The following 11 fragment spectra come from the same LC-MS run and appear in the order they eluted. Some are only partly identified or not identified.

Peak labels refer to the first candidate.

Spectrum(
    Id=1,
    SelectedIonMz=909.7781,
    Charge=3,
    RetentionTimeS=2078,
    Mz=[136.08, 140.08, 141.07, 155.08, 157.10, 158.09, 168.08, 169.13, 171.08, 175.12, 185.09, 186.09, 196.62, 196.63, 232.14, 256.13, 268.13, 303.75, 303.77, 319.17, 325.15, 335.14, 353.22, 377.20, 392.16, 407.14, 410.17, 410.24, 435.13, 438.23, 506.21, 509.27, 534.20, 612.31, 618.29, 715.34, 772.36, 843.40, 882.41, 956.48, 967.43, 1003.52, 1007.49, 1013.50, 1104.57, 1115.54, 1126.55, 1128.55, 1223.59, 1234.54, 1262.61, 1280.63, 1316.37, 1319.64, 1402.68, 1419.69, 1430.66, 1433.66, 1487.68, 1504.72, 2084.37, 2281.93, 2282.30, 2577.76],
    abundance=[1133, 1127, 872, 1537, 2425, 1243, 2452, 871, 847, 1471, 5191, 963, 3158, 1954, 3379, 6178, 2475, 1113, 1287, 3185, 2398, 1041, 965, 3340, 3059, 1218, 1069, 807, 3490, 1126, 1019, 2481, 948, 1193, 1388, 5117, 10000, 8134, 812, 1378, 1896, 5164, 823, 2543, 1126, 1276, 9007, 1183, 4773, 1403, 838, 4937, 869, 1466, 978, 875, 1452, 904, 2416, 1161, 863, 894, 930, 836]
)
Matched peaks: {"155.08": "int GP", "157.10": "int VG", "158.09": "a(2)", "168.08": "b(2)-H2O", "171.08": "int P(+15.99)G", "175.12": "y(1)", "185.09": "int PS", "186.09": "b(2)", "232.14": "y(2)", "268.13": "int GPP(+15.99)", "319.17": "y(3)", "325.15": "int GPP(+15.99)G", "410.17": "b(5)-NH3", "509.27": "int PP(+15.99)GLAG", "612.31": "y(13) 2+", "618.29": "y(6)", "715.34": "y(7)", "772.36": "y(8)", "843.40": "y(9)", "956.48": "y(10)", "967.43": "b(11)-NH3", "1013.50": "y(11)", "1115.54": "y(24) 2+", "1126.55": "y(12)", "1223.59": "y(13)", "1234.54": "b(14)-NH3", "1262.61": "y(14)-H2O", "1280.63": "y(14)", "1430.66": "b(16)-NH3", "1487.68": "b(17)-NH3", "1504.72": "b(17)"}
Top candidate: QGPSGASGERGPP(+15.99)GPVGPP(+15.99)GLAGPP(+15.99)GESGR [35%]; alternatively anything else [65%]

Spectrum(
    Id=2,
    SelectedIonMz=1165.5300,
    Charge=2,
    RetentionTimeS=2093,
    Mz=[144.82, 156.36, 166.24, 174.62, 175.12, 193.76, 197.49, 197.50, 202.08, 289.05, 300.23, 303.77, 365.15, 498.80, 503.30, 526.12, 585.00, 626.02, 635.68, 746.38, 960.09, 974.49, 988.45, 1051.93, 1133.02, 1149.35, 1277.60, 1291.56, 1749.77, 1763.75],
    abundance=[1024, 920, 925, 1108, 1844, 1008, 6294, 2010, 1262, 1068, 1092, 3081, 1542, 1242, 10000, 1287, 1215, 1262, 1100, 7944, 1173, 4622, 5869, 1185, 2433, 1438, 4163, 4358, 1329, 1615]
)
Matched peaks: {"175.12": "y(1)", "202.08": "b(2)", "365.15": "b(3)", "503.30": "y(4)", "746.38": "y(6)", "974.49": "y(8)", "988.45": "b(9)-CH4SO", "1133.02": "p-CH4SO 2+", "1277.60": "y(11)", "1291.56": "b(12)-CH4SO"}
Top candidate: SNYATM(+15.99)RPDSTDIDQDTINR with an M+1 precursor [65%]; alternatively SNYATMRP(+15.99)DSTDIDQDTINR with an M+1 precursor [25%]
The doubt is over which residue is modified.

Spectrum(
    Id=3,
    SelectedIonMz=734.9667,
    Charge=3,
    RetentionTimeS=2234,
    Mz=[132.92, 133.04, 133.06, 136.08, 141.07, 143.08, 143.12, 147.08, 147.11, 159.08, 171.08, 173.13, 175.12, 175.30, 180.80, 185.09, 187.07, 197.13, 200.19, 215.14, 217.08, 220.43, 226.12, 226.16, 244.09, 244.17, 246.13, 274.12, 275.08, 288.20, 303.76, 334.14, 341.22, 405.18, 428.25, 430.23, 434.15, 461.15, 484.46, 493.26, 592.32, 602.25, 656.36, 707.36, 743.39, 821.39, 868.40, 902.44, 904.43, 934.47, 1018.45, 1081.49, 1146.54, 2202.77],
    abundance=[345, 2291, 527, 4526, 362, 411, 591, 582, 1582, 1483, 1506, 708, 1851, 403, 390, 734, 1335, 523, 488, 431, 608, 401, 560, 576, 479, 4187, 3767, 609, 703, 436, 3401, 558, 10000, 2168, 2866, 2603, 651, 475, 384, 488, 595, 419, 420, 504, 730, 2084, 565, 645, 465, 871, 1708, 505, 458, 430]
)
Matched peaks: {"133.04": "a(1)", "136.08": "Y immonium", "141.07": "int TG-H2O", "147.11": "y(1)", "159.08": "int TG", "185.09": "int SP", "187.07": "int EG", "217.08": "int SE", "226.16": "y(2)-H2O", "244.09": "int NE", "244.17": "y(2)", "246.13": "a(2)", "274.12": "b(2)", "275.08": "int C(+57.02)N", "341.22": "y(3)", "428.25": "y(4)", "434.15": "b(3)", "461.15": "int C(+57.02)NEG", "656.36": "y(6)", "743.39": "y(7)", "1018.45": "y(9)"}
Top candidate: C(+57.02)IC(+57.02)NEGYTGEDC(+57.02)SEVSPPK with an M+1 precursor [95%]

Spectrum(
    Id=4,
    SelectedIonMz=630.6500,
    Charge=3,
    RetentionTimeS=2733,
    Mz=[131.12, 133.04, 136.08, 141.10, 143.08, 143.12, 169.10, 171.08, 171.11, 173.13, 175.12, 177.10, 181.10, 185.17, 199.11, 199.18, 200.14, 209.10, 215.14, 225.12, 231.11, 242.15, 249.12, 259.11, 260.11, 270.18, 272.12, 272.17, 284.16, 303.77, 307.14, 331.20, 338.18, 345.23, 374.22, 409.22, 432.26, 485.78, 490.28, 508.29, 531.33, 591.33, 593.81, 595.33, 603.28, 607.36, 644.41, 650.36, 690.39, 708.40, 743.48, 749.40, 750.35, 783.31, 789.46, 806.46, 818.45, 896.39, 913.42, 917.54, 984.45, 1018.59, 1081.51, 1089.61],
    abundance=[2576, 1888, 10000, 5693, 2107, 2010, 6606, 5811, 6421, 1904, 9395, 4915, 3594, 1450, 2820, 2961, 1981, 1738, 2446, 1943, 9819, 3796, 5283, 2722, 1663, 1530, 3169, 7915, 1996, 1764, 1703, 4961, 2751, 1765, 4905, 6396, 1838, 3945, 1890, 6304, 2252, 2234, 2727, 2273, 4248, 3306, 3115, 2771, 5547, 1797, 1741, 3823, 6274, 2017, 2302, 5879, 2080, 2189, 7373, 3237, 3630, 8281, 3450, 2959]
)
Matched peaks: {"175.12": "y(1)", "249.12": "a(2)", "259.11": "b(2)-H2O", "485.78": "y(9) 2+", "593.81": "y(11) 2+", "595.33": "y(5)-NH3", "650.36": "y(12) 2+", "749.40": "y(14) 2+"}
Top candidate: EFDPTITDASLSPPSRR with an M+1 precursor [85%]; alternatively anything else [15%]

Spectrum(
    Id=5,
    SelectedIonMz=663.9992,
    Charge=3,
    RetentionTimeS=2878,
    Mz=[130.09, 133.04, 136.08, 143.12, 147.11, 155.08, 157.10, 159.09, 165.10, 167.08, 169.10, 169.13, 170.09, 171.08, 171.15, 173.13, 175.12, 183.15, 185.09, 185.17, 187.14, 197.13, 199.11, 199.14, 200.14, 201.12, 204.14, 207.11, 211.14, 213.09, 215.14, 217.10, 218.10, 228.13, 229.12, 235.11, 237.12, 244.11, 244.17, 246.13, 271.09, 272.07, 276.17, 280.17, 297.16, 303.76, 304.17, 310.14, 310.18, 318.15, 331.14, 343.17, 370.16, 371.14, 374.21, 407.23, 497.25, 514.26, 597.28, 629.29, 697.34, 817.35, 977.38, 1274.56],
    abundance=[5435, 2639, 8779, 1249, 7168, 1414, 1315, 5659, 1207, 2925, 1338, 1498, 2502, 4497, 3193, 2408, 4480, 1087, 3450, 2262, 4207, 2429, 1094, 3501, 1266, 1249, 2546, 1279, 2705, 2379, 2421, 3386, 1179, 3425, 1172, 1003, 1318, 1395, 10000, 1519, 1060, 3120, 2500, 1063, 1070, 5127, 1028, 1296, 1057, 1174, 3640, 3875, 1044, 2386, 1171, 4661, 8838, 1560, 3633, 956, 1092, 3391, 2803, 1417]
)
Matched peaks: {"130.09": "y(1)-NH3", "136.08": "Y immonium", "147.11": "y(1)", "310.14": "int PPD", "310.18": "y(2)", "343.17": "b(3)", "374.21": "int PLY", "407.23": "y(3)", "497.25": "b(5)"}
Top candidate: RGEPGPPDSDSPLYLPYK with an M+2 precursor [75%]; alternatively anything else [25%]

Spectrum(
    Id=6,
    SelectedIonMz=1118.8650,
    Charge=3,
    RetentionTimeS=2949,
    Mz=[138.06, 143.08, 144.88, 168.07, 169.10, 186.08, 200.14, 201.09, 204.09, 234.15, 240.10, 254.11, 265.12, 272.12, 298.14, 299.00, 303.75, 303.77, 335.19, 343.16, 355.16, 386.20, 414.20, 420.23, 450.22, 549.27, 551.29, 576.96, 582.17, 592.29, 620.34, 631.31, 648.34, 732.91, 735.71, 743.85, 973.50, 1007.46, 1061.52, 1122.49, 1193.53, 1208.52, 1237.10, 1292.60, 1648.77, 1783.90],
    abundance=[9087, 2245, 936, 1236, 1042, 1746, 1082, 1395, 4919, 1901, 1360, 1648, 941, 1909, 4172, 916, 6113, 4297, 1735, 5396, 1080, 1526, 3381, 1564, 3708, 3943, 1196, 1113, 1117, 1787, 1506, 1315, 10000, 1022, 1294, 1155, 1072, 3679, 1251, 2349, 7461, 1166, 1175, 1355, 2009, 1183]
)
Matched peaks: {"143.08": "b(2)", "234.15": "y(2)", "254.11": "b(3)-H2O", "272.12": "b(3)", "335.19": "y(3)", "343.16": "b(4)", "355.16": "int PQE", "386.20": "a(5)", "414.20": "b(5)", "420.23": "int PPPQ", "450.22": "y(4)", "549.27": "int PPPQE", "551.29": "int PPQEV", "592.29": "y(6)", "648.34": "int PPPQEV", "1007.46": "y(10)", "1061.52": "b(11)", "1122.49": "y(11)", "1193.53": "y(12)", "1292.60": "y(13)"}
Top candidate: AAEAAPPPQEVPVETESTEQVADASEQAADTSK with an M+1 precursor [90%]

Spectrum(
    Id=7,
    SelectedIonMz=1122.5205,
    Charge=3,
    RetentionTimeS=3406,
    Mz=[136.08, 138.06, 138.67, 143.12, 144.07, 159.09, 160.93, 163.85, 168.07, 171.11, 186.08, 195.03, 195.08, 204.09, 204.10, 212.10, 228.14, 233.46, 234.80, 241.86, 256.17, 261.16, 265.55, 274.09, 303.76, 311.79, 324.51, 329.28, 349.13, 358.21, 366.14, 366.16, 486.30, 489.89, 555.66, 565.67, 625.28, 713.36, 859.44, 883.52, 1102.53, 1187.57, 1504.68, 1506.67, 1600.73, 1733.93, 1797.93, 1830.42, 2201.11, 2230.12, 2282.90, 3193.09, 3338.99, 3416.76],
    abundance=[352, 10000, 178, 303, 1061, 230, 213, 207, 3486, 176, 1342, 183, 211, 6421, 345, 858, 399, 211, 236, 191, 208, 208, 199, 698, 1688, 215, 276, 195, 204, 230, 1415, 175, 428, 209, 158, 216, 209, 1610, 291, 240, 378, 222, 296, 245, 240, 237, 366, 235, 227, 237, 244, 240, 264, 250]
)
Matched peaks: {"136.08": "Y immonium", "159.09": "W immonium", "228.14": "b(2)", "261.16": "y(2)", "358.21": "y(3)", "713.36": "y(7)", "859.44": "b(7)", "1102.53": "b(9)", "1504.68": "b(12)"}
Top candidate: LNVFRNDQDTWDYTNPNLSGQGDPGSNPNK with an M+2 precursor [55%]; alternatively anything else [45%]

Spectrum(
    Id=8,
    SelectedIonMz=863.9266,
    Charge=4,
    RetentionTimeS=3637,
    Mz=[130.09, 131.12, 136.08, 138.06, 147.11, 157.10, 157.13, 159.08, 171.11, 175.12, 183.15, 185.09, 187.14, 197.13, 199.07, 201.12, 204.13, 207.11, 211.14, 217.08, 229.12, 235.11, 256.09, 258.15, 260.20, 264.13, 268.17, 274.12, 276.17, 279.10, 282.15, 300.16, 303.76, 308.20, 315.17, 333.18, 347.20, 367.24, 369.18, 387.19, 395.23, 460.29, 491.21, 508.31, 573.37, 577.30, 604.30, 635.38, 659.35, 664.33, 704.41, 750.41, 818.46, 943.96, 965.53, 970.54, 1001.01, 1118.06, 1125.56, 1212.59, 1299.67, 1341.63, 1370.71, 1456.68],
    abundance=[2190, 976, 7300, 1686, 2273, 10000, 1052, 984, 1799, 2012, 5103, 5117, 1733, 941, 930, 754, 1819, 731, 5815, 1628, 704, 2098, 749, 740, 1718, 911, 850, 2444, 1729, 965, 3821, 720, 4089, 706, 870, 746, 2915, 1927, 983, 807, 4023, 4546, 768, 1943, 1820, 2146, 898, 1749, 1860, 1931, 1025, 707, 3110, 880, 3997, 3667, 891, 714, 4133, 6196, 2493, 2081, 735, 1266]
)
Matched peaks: {"130.09": "y(1)-NH3", "136.08": "Y immonium", "147.11": "y(1)", "157.10": "a(2)", "185.09": "b(2)", "204.13": "y(2)", "258.15": "int IGS", "264.13": "b(3)-H2O", "268.17": "int APV", "282.15": "b(3)", "308.20": "int PPL", "315.17": "y(3)-H2O", "333.18": "y(3)", "367.24": "a(4)", "387.19": "int IGSE", "395.23": "b(4)", "508.31": "b(5)", "577.30": "y(5)", "664.33": "y(6)", "943.96": "y(18) 2+", "1299.67": "y(12)", "1370.71": "y(13)"}
Top candidate: SPPLIGSESAYDSFLSADDKAPVRGPESPFEGK with an M+2 precursor [90%]

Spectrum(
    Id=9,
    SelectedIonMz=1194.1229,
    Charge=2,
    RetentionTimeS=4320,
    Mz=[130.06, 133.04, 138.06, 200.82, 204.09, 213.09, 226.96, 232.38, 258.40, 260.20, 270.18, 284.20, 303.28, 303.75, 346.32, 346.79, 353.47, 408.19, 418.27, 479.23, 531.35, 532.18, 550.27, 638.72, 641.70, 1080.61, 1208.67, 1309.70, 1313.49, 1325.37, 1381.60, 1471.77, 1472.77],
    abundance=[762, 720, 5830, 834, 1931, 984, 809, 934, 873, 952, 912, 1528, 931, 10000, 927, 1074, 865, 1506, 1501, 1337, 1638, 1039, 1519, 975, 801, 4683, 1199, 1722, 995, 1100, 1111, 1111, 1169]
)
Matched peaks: {"133.04": "C(cam) immonium", "260.20": "y(2)", "270.18": "int GIV", "284.20": "b(3)", "408.19": "int PYF", "418.27": "y(4)", "479.23": "int APYF", "531.35": "y(5)", "550.27": "int PYFAA", "1080.61": "y(10)", "1208.67": "y(12)", "1472.77": "y(14)"}
Top candidate: IGIVGGC(+57.02)QEYTGAPYFAAISALK with an M+1 precursor [90%]

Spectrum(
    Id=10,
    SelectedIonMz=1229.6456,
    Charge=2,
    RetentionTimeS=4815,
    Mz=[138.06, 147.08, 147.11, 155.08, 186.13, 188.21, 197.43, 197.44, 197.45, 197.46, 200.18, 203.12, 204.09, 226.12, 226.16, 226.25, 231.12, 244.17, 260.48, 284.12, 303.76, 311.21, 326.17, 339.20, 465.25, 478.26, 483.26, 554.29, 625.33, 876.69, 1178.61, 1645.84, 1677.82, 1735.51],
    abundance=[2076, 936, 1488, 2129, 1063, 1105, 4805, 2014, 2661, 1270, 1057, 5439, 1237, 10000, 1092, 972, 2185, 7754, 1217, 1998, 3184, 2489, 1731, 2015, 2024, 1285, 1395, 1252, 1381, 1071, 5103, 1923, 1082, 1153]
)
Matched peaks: {"147.11": "y(1)", "203.12": "a(2)", "226.12": "int PGA", "226.16": "y(2)-H2O", "231.12": "b(2)", "244.17": "y(2)", "284.12": "int PAD", "326.17": "int PID", "339.20": "int PGAL", "478.26": "y(4)", "483.26": "int PGALGS", "625.33": "y(5)", "1178.61": "y(10)", "1645.84": "y(15)"}
Top candidate: MVVPGALGSPADLAPIDVEFSFPK with an M+1 precursor [90%]

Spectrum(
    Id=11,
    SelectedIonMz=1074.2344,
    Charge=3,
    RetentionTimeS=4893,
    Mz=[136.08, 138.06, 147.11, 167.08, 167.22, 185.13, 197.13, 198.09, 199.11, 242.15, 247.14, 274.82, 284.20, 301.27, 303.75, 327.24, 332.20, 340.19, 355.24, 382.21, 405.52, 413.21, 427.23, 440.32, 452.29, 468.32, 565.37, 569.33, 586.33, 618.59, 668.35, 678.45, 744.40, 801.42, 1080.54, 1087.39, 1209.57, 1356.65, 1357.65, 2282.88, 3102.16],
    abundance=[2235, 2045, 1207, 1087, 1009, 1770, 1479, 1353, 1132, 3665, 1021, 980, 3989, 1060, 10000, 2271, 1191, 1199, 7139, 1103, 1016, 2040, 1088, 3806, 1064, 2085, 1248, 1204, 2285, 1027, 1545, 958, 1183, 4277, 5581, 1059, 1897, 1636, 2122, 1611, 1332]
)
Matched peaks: {"136.08": "Y immonium", "147.11": "y(1)", "185.13": "b(2)", "242.15": "int ALG", "284.20": "int LGI", "327.24": "y(3)-H2O", "340.19": "int LPE", "355.24": "b(4)", "413.21": "int PSLD", "440.32": "a(5)", "468.32": "b(5)", "565.37": "b(6)", "668.35": "y(5)", "678.45": "b(7)", "1080.54": "y(9)", "1209.57": "y(10)", "1356.65": "y(11)", "1357.65": "y(11) isotope"}
Top candidate: LALGIPLPELSNSVTGGTAAFEPSLDYC(+57.02)VVK with an M+2 precursor [85%]; alternatively anything else [15%]

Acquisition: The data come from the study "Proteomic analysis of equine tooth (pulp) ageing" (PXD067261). The sample is from Equus caballus. Label-free proteomics of horse cheek tooth dental pulp to characterise protein changes with ageing and dental disease. Teeth came from mature adult, old healthy and diseased (apical infection) horses, with old healthy teeth as age-matched controls for disease. Experimental condition: material: dental pulp of cheek tooth; extract: guanidine hydrochloride extract. Digestion protease: trypsin. Measured on Q Exactive HF.